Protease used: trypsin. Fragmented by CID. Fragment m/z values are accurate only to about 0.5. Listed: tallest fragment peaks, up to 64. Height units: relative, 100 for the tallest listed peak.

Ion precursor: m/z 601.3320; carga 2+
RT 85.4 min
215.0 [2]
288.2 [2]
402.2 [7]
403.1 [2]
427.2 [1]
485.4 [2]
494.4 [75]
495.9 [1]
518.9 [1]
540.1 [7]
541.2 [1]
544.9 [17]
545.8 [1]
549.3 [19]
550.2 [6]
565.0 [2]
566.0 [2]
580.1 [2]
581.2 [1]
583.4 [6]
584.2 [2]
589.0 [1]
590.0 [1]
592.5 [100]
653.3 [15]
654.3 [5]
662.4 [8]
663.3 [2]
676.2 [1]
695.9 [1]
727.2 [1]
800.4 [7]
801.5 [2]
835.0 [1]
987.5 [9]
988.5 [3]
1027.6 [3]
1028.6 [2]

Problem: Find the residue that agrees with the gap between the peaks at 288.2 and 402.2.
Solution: That is a gap of 114.0, so it matches asparagine (N) (residue mass 114.0).

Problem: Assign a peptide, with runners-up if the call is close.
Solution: (+42.01)-ATPDLLFNLR
Certainty: 0.99

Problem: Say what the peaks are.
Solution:
mz,ion
288.2,y2
402.2,y3
403.1,y3 isotope
494.4,y8++
540.1,b5
541.2,b5 isotope
544.9,y9++
549.3,y4
550.2,y4 isotope
592.5,precursor-H2O++
653.3,b6
654.3,b6 isotope
662.4,y5
663.3,y5 isotope
800.4,b7
801.5,b7 isotope
987.5,y8
988.5,y8 isotope
1027.6,b9
1028.6,b9 isotope

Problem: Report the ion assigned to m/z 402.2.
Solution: m/z 402.2 is labelled y3, which refers to the last 3 residues (NLR), charge 1+.

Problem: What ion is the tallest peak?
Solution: m/z 592.5 corresponds to precursor-H2O++, i.e. the whole peptide after loss of water.

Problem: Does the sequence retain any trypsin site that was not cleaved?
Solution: None.

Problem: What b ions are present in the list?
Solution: b5, b6, b7 and b9.